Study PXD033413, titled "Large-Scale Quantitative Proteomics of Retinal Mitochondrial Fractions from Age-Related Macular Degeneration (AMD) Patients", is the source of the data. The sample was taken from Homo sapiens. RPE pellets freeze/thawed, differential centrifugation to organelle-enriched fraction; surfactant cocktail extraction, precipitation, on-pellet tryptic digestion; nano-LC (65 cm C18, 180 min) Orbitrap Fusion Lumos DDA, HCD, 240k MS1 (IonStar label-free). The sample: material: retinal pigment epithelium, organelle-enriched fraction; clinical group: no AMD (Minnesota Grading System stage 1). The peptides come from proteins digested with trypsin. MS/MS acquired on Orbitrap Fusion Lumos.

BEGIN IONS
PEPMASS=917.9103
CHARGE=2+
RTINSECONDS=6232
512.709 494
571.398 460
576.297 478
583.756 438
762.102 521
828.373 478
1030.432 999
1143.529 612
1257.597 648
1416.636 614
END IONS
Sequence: DGVFC[+57.0215]LLSDDHGASWR - high, 90%
Calculated monoisotopic mass: 1833.8104 Da
Mass error: -2.4 ppm
Share of listed intensity explained: 55%
Bond coverage: 5 of 15
Measured neutral mass: 1833.806 Da
Matched peaks: 576.297 = y5, 828.373 = y7, 1030.432 = y9, 1143.529 = y10, 1416.636 = y12